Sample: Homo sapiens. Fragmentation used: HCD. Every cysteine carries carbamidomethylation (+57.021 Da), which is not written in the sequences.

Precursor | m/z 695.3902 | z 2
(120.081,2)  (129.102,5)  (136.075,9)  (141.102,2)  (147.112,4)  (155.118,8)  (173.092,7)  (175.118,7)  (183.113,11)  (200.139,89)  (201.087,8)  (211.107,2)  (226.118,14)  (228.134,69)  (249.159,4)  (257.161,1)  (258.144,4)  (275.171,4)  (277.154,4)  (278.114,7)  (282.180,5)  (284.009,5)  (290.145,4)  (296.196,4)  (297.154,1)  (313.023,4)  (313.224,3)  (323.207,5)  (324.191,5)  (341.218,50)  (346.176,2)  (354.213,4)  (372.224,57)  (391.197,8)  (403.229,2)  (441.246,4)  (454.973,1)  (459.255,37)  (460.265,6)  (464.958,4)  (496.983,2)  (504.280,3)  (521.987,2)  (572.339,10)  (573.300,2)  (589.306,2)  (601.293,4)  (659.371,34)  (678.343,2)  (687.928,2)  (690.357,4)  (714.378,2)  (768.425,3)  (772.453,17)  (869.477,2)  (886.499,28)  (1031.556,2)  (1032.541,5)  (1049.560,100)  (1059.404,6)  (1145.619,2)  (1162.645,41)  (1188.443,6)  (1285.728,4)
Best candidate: NLIYNLSLSPQK 99%
PTMs: none
Formula: C63H104N16O19
Calculated monoisotopic mass: 1388.7664 Da
Bond coverage: 10 of 11
Protein: Uncharacterized protein C1orf87 (C1orf87, Q8N0U7)
Residues: 509-520
Organism: Homo sapiens
Peak assignments: y9 = 1049.560, a2 = 200.139, b2 = 228.134, y3 = 372.224, b3 = 341.218, y10 = 1162.645, y4 = 459.255, y6 = 659.371, y8 = 886.499, y7 = 772.453, internal PQ = 226.118, y5 = 572.339, imm. Y = 136.075, internal IYN = 391.197, internal YN = 278.114, y1-H2O = 129.102, y9-NH3 = 1032.541, b3-H2O = 323.207, b3-NH3 = 324.191, y1 = 147.112, internal IY-CO = 249.159, y3-H2O = 354.213, y2-NH3 = 258.144, internal IY = 277.154, y2 = 275.171, b5-NH3 = 601.293, y4-H2O = 441.246, b4 = 504.280, a3 = 313.224, b6-NH3 = 714.378, y8-NH3 = 869.477, y9-H2O = 1031.556, y10-NH3 = 1145.619, b2-NH3 = 211.107, y2-H2O = 257.161